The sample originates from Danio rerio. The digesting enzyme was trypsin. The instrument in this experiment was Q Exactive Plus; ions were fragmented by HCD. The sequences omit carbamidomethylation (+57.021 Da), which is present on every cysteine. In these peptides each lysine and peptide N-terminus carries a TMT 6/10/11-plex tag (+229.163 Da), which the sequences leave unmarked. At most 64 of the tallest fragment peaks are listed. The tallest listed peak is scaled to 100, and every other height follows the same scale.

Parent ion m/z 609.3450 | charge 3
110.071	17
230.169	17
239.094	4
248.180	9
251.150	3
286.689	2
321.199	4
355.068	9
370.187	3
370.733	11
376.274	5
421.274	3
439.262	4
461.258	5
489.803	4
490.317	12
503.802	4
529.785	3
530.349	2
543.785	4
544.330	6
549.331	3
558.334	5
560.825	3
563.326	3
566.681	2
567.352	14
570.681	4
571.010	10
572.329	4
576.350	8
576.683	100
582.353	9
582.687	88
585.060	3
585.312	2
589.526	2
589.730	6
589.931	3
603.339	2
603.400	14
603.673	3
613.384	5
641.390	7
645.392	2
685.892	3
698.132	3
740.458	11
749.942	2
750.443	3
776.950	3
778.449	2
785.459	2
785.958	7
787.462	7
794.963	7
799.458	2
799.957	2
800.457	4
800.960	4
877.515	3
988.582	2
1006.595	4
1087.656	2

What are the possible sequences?
* SVRS(ph)PLHHLNK: 90%
* S(ph)VRSPLHHLNK: 5%
These differ only in where the modification sits.

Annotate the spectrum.
376.274: y1 +K
490.317: y2 +N
603.400: y3 +L
740.458: y4 +H
370.733: y4^2
877.515: y5 +H
439.262: y5^2
1087.656: y7 +PL
544.330: y7^2
286.689: b3^2 +SVR
370.187: b4^2 +S(ph)
543.785: b7^2 +PLH
641.390: b4-98
321.199: b4-98^2
988.582: b7-98
563.326: b8-98^2
576.683: parent-98^3
603.339: parent-18^3
603.673: parent-17^3
251.150: int. LH
110.071: H immonium
230.169: tag ion

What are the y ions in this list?
y1, y2, y3, y4, y5 and y7.

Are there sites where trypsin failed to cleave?
Yes; the enzyme missed 1, after R3.